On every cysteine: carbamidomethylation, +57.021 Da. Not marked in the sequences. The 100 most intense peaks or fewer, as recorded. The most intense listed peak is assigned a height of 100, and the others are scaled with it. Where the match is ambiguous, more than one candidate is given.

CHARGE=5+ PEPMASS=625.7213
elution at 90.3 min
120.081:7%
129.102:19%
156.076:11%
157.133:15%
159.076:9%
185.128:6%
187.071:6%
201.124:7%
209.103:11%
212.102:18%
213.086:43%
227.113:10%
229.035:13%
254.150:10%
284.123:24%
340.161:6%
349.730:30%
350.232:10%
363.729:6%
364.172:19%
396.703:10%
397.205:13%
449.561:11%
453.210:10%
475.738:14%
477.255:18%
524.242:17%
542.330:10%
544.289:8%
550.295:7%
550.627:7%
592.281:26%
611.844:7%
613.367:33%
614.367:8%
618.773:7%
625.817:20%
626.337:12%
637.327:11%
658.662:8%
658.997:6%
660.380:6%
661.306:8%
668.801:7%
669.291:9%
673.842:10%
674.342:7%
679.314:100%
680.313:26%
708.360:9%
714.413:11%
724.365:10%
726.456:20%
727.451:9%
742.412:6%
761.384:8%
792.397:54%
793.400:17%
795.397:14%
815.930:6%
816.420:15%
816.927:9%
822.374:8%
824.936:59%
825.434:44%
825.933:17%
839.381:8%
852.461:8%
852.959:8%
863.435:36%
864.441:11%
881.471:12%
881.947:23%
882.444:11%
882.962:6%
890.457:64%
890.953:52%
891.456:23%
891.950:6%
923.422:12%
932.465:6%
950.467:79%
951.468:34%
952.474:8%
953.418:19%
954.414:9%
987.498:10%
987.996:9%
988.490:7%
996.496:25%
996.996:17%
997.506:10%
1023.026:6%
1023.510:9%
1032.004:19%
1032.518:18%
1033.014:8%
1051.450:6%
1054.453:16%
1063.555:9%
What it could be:
1) KKVADALTNAVAHVDDMPNALSALSDLHAH | 99%
Share of listed intensity explained: 65%
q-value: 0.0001
Protein: Hemoglobin subunit alpha (HBA1, P69905)
Protein positions: 61-90
Neutral mass: 3123.570 Da
Marked peaks:
156.076	y1
227.113	y2
364.172	y3
477.255	y4
592.281	y5
679.314	y6
340.161	y6(2+)
792.397	y7
396.703	y7(2+)
863.435	y8
950.467	y9
475.738	y9(2+)
1063.555	y10
129.102	b2(2+)
542.330	b5
613.367	b6
726.456	b7
363.729	b7(2+)
660.380	b13(2+)
824.936	b16(2+)
550.295	b16(3+)
890.457	b17(2+)
209.103	y2-H2O
661.306	y6-H2O
932.465	y9-H2O
815.930	b16-H2O(2+)
816.420	b16-NH3(2+)
881.947	b17-NH3(2+)
987.498	b19-NH3(2+)
157.133	int AL-CO
159.076	int SA
185.128	int AL
187.071	int AD
201.124	int LS
212.102	int PN
453.210	int SDLH
550.627	b16(3+) iso1
614.367	b6 iso1
680.313	y6 iso1
793.400	y7 iso1
816.927	b16-NH3(2+) iso1
825.434	b16(2+) iso1
825.933	b16(2+) iso2
864.441	y8 iso1
882.444	b17-NH3(2+) iso1
890.953	b17(2+) iso1
891.456	b17(2+) iso2
891.950	b17(2+) iso3
951.468	y9 iso1
952.474	y9 iso2
987.996	b19-NH3(2+) iso1
988.490	b19-NH3(2+) iso2

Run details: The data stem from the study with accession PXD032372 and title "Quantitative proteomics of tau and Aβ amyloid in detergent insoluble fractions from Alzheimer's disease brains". The sample material stems from Homo sapiens. Recorded for this sample: material: frontal cortex; clinical group: Alzheimer's disease. Proteins were cut into peptides with Lys-N. Mass spectrometer Orbitrap Eclipse, fragmentation HCD.